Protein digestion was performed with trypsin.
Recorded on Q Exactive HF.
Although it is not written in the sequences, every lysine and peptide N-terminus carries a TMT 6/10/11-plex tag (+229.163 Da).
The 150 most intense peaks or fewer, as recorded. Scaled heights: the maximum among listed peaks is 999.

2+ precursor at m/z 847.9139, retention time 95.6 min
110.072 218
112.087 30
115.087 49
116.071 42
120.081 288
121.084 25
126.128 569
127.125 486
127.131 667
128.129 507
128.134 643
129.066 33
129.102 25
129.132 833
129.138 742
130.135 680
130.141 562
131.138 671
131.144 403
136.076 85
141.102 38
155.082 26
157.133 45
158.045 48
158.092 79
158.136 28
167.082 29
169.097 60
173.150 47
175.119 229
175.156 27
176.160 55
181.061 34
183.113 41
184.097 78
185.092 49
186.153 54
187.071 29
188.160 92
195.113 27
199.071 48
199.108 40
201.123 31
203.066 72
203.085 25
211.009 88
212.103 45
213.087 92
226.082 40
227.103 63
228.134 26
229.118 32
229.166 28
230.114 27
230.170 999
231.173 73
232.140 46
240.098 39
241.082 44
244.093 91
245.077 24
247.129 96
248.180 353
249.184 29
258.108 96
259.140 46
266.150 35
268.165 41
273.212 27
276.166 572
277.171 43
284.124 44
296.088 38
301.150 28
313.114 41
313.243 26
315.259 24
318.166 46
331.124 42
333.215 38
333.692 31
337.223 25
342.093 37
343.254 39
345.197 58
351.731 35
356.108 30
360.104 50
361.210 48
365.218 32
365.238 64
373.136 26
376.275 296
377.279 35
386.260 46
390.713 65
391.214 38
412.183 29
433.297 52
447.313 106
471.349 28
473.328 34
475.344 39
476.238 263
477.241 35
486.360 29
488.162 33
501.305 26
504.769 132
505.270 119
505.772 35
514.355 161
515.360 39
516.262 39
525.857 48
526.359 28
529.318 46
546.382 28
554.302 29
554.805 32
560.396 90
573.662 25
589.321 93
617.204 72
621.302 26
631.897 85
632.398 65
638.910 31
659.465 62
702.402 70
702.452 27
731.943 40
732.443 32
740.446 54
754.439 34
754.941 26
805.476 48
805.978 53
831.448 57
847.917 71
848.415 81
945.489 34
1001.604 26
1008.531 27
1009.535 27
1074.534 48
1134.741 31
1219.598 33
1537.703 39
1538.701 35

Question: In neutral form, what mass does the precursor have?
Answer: 1693.813 Da. Working: subtract the proton mass 1.00728 from the m/z, then multiply by 2.

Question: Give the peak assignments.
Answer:
- 175.119: y1
- 276.166: y2
- 621.302: y5
- 1219.598: y10
- 361.210: b1
- 476.238: b2
- 589.321: b3
- 702.402: b4
- 831.448: b5
- 945.489: b6
- 1074.534: b7
- 158.092: y1-17
- 259.140: y2-17
- 333.215: a1
- 847.917: p^2+
- 373.136: int. ENE
- 112.087: imm. R-17
- 230.170: whole tag
- 126.128: reporter ion
- 127.125: reporter ion
- 127.131: reporter ion
- 128.129: reporter ion
- 128.134: reporter ion
- 129.132: reporter ion
- 129.138: reporter ion
- 130.135: reporter ion
- 130.141: reporter ion
- 131.138: reporter ion
- 131.144: reporter ion
- 231.173: whole tag iso1
- 277.171: y2 iso1
- 477.241: b2 iso1
- 848.415: p^2+ iso1

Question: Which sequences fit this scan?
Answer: MDILENEVMDTR
Match probability: 99%

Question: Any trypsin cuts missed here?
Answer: None were missed.